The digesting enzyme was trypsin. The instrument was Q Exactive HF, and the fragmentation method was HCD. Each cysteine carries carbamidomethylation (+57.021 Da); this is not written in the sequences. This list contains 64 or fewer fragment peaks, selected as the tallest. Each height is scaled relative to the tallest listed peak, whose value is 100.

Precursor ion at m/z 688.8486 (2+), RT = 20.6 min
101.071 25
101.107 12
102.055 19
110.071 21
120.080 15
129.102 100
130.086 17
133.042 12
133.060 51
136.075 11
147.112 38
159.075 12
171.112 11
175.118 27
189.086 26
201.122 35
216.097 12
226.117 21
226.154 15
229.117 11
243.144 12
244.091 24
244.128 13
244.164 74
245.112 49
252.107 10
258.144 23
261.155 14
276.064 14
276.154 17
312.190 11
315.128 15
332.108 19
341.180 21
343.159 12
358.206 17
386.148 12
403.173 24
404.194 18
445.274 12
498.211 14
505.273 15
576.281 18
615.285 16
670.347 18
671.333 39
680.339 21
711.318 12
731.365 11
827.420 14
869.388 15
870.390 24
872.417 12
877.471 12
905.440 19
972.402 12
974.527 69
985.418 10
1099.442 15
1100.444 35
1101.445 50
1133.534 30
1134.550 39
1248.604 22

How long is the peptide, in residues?
12 residues in total.

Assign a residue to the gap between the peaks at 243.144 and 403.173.
The residue matching the gap of 160.029 is cysteine (C) with carbamidomethylation, residue mass 160.031.

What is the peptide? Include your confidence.
KNCPTGTLFNPK
Confidence: 99%
Other possibilities: nothing close

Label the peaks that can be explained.
- 147.112: y1
- 244.164: y2
- 358.206: y3
- 505.273: y4
- 877.471: y8
- 974.527: y9
- 1134.550: y10
- 1248.604: y11
- 243.144: b2
- 403.173: b3
- 872.417: b8
- 1133.534: b10
- 129.102: y1-H2O
- 130.086: y1-NH3
- 226.154: y2-H2O
- 341.180: y3-NH3
- 226.117: b2-NH3
- 386.148: b3-NH3
- 101.107: a1
- 680.339: parent-NH3++
- 120.080: imm. F
- 133.042: imm. C(cam)